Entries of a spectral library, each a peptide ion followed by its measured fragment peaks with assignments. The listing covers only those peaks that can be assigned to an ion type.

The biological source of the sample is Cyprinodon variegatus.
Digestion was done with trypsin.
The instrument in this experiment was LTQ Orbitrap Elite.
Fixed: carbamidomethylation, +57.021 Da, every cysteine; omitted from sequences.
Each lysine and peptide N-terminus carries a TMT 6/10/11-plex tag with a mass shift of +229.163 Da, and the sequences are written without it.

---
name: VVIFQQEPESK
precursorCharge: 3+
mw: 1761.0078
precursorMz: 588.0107
mz_values: [101.071, 120.081, 230.170, 329.238, 376.276, 428.306, 463.307, 541.392, 592.351, 688.456, 689.402]
intensity_values: [16, 30, 100, 14, 76, 39, 43, 65, 31, 19, 47]
assignment: ["Q immonium", "F immonium", "intact tag", "b1", "y1", "b2", "y2", "b3", "y3", "b4", "y4"]
Probability: 0.99